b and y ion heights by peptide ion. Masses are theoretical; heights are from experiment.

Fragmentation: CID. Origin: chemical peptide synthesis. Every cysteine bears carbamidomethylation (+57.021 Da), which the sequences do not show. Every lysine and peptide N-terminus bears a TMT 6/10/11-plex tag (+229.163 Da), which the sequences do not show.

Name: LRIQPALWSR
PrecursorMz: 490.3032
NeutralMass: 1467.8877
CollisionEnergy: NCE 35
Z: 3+
mzs: [175.119, 224.619, 250.181, 262.151, 281.161, 306.723, 343.254, 365.206, 370.753, 419.279, 448.230, 454.798, 499.355, 511.340, 561.314, 563.828, 604.379, 612.439, 632.352, 647.895, 729.404, 740.498, 857.463, 908.588, 970.547, 1021.672]
intensities: [230, 20, 160, 110, 20, 70, 70, 270, 400, 80, 300, 470, 20, 960, 370, 50, 600, 190, 230, 740, 1000, 70, 40, 60, 60, 150]
assignment: ["y1", "y3++", "b2++", "y2", "y4++", "b3++", "b1", "y6++", "b4++", "b5++", "y3", "b6++", "b2", "b7++", "y4", "y9++", "b8++", "b3", "y5", "b9++", "y6", "b4", "y7", "b6", "y8", "b7"]

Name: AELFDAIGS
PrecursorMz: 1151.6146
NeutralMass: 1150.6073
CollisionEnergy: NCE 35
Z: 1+
mzs: [430.250, 543.334, 690.402, 805.429, 876.466, 989.551, 1046.572]
intensities: [90, 120, 140, 1000, 860, 920, 330]
assignment: ["b2", "b3", "b4", "b5", "b6", "b7", "b8"]

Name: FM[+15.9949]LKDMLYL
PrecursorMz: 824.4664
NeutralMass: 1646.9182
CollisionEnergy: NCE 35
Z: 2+
mzs: [295.165, 377.239, 497.812, 506.291, 524.274, 539.290, 555.325, 562.833, 620.845, 636.351, 637.358, 654.317, 677.387, 758.919, 994.616, 1011.575, 1109.643, 1124.659, 1271.694, 1353.767]
intensities: [10, 70, 70, 10, 300, 10, 1000, 10, 430, 20, 30, 30, 800, 920, 10, 60, 20, 60, 40, 10]
assignment: ["y2", "b1", "b4++", "y6++", "b2", "y4", "b5++", "y7++", "b6++", "y8++", "b3", "y5", "b7++", "b8++", "b4", "y6", "b5", "y7", "y8", "b7"]

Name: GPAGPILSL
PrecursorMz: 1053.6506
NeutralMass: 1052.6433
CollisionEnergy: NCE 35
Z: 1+
mzs: [384.244, 455.282, 512.303, 542.355, 599.376, 609.356, 722.440, 767.466, 835.524, 922.556]
intensities: [20, 190, 280, 20, 20, 70, 740, 240, 1000, 580]
assignment: ["b2", "b3", "b4", "y5", "y6", "b5", "b6", "y8", "b7", "b8"]

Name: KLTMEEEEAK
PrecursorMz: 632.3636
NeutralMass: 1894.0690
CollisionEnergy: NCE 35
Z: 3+
mzs: [294.218, 350.760, 376.276, 401.284, 447.313, 466.804, 482.245, 531.325, 547.766, 576.355, 587.428, 595.846, 598.289, 660.368, 700.512, 705.398, 724.889, 760.408, 801.560, 834.441, 932.600, 963.483, 1061.643, 1094.524, 1190.686, 1195.571, 1308.655, 1319.728, 1448.771]
intensities: [111, 143, 333, 413, 603, 270, 16, 937, 16, 444, 127, 952, 16, 889, 48, 397, 1000, 349, 63, 349, 48, 143, 63, 95, 48, 63, 48, 32, 32]
assignment: ["b1++", "b2++", "y1", "b3++", "y2", "b4++", "y6++", "b5++", "y7++", "y3", "b1", "b6++", "y8++", "b7++", "b2", "y4", "b8++", "b9++", "b3", "y5", "b4", "y6", "b5", "y7", "b6", "y8", "y9", "b7", "b8"]

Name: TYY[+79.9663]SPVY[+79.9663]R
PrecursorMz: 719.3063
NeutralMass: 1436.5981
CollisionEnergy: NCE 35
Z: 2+
mzs: [331.218, 418.149, 494.281, 517.217, 554.201, 614.270, 701.302, 737.311, 824.343, 921.396, 944.331, 1020.464, 1107.395, 1263.494]
intensities: [80, 640, 110, 40, 20, 280, 1000, 230, 130, 20, 140, 630, 180, 160]
assignment: ["b1", "y2", "b2", "y3", "y7++", "y4", "y5", "b3", "b4", "b5", "y6", "b6", "y7", "b7"]

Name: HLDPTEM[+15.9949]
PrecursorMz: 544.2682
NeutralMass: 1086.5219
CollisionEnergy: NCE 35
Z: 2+
mzs: [166.053, 295.096, 346.700, 367.229, 396.144, 397.224, 461.745, 480.313, 493.196, 595.340, 608.223, 692.393, 721.307, 793.441, 922.483]
intensities: [136, 76, 30, 76, 61, 151, 333, 379, 773, 1000, 106, 76, 30, 258, 682]
assignment: ["y1", "y2", "b4++", "b1", "y3", "b5++", "b6++", "b2", "y4", "b3", "y5", "b4", "y6", "b5", "b6"]